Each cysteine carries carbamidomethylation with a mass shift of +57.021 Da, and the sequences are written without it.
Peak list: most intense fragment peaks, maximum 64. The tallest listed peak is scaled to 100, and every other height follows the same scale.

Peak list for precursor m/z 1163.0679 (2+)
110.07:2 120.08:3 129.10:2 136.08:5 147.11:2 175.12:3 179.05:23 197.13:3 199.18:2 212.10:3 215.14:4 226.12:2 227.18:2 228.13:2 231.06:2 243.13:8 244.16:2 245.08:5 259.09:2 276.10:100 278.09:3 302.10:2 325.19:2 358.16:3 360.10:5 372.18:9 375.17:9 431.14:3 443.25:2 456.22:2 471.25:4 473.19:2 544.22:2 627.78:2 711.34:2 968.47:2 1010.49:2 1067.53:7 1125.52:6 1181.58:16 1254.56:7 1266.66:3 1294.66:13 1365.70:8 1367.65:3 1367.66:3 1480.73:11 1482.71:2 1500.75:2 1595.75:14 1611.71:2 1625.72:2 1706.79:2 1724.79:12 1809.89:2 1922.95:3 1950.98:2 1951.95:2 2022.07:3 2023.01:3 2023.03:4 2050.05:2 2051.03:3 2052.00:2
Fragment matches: 179.05 -> y1 +C; 276.10 -> y2 +P; 375.17 -> y3 +V; 243.13 -> b2 +IE; 372.18 -> b3 +E; 471.25 -> b4 +V; 968.47 -> b8; 1067.53 -> b9 +V; 1181.58 -> b10 +N; 1294.66 -> b11 +L; 1365.70 -> b12 +A; 1480.73 -> b13 +D; 1595.75 -> b14 +D; 1724.79 -> b15 +E; 1950.98 -> b17 +II; 1706.79 -> b15-H2O; 215.14 -> a2; 443.25 -> a4; 197.13 -> int VP; 199.18 -> int II-CO; 227.18 -> int II; 228.13 -> int NL; 231.06 -> int DD; 245.08 -> int DE; 259.09 -> int EE; 302.10 -> int ADD; 358.16 -> int EEV; 360.10 -> int DDE; 431.14 -> int ADDE; 473.19 -> int DDEI; 711.34 -> int PRDEVN
Candidate: IEEVPRDEVNLADDEIIVPC
Chance of being right: 99%
Calculated monoisotopic mass: 2324.1206 Da
Precursor error: +0.3 ppm
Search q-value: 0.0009
Source protein: Ubiquitin carboxyl-terminal hydrolase 7 (LOC126912510, A0A9R0F3U9)
Residues: 1032-1051
Species: Spodoptera frugiperda
Order not fixed by the main ion series: I1-E2, P5-E8

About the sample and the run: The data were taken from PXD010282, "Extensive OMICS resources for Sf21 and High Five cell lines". Species listed for the study: Spodoptera frugiperda and Trichoplusia ni. Sample conditions: strain: Sf21; material: cells; extract: tryptic peptides, high pH reversed-phase prefractionated; method: MaxQuant Andromeda peak list, HCD FTMS. The peptides result from digestion with trypsin. The software merged each recognised isotope cluster into one peak at charge 1.